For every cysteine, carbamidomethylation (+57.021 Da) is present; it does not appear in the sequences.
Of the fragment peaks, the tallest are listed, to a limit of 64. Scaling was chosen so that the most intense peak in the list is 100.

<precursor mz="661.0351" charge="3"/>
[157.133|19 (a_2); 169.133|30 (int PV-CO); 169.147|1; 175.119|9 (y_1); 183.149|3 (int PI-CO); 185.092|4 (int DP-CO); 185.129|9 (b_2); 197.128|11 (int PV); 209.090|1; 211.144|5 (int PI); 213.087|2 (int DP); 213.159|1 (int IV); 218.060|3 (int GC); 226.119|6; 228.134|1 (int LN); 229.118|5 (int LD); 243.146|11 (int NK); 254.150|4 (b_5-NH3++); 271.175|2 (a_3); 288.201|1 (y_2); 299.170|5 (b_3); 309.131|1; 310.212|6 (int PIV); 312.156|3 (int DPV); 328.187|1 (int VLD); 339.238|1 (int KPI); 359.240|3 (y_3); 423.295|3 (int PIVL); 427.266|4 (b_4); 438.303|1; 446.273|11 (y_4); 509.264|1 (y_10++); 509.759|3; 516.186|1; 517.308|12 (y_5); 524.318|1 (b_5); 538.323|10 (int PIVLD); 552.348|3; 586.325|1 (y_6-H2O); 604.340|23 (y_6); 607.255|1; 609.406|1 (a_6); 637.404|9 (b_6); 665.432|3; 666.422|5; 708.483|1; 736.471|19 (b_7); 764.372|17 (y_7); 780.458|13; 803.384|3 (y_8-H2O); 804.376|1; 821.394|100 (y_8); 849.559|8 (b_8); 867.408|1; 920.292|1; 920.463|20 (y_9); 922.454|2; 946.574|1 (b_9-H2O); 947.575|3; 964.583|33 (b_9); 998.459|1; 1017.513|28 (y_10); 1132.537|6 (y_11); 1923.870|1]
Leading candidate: ALNKPIVLDPVGCSASALR - near certain, 99%
PTMs: only the fixed ones
Precursor mass error: +0.4 ppm
Explained intensity: 90%
Bond coverage: 17 of 18
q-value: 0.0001
Organism: Helicobacter pylori
Observed mass: 1980.083 Da

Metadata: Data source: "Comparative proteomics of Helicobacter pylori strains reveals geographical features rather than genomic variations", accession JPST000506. Experimental condition: organism: Helicobacter pylori. The protein sample was treated with trypsin for digestion.